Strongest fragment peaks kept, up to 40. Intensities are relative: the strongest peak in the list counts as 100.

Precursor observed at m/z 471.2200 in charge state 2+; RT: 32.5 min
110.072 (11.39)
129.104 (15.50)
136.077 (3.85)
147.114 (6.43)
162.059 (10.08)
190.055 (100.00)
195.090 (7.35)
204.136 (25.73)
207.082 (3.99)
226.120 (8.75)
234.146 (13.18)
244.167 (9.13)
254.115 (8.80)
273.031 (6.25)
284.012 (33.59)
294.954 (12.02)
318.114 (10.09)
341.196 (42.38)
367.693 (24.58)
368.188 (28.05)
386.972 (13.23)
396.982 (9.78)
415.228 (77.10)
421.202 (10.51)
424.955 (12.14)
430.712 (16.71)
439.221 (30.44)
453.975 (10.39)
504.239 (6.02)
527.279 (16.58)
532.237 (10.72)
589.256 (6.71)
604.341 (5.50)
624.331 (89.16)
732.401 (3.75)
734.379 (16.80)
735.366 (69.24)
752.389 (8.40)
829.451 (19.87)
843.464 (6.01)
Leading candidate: (+42.01)-M(+15.99)QPWHGK
ID confidence: 99%
Mods: acetylation on the N-terminus and oxidation on M1
Elemental formula: C42H60N12O11S
Mass error: +3.1 ppm
Bonds covered: 6 of 6
From protein: Cyclic GMP-AMP synthase (CGAS, Q8N884)
Taxon: Homo sapiens
Precursor neutral mass: 940.425 Da
Fragment assignments: {"190.055": "b1", "624.331": "y5", "735.366": "y6-NH3", "341.196": "y3", "439.221": "prec-CH4SO++", "368.188": "y6-NH3++", "204.136": "y2", "527.279": "y4", "129.104": "y1-H2O", "110.072": "immonium H", "421.202": "PWH internal", "318.114": "b2", "162.059": "a1", "254.115": "b2-CH4SO", "226.120": "QP internal", "752.389": "y6", "195.090": "HG internal", "147.114": "y1"}

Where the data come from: The sample material stems from Homo sapiens. Cleaved with trypsin. Fragmented by HCD.